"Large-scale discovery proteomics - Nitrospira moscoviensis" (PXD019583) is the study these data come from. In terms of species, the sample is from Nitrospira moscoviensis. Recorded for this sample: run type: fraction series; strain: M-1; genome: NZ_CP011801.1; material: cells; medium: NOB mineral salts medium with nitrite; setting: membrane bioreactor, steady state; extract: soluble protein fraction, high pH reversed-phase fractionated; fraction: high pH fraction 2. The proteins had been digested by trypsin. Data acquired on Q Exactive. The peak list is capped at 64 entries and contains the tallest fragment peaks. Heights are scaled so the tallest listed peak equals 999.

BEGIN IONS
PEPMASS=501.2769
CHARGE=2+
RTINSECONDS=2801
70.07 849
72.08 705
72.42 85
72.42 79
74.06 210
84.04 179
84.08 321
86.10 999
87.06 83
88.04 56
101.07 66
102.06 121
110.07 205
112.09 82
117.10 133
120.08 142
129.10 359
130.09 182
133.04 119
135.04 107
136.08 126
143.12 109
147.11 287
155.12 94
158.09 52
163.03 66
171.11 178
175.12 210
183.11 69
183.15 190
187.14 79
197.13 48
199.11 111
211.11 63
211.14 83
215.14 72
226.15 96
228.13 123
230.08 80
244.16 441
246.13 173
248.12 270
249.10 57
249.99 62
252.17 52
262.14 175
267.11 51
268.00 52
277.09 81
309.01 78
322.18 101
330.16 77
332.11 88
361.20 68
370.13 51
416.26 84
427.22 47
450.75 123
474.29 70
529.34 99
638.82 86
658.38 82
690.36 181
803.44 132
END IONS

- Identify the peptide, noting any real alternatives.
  {"TPLTDIVDK": "near certain, 99%"}

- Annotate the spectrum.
  147.11: y1, 262.14: y2, 361.20: y3, 474.29: y4, 690.36: y6, 803.44: y7, 450.75: y8(2+), 199.11: b2, 129.10: y1-18, 130.09: y1-17, 74.06: a1, 171.11: a2, 183.15: int. PL-28, 187.14: int. LT-28, 197.13: int. LT-18, 211.14: int. PL, 215.14: int. LT, 330.16: int. LTD, 427.22: int. PLTD, 70.07: immonium P, 72.08: immonium V, 84.08: immonium K-17, 86.10: immonium L/I, 88.04: immonium D

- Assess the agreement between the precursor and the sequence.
  The calculated m/z comes out at 501.2793, for an error of -4.8 ppm.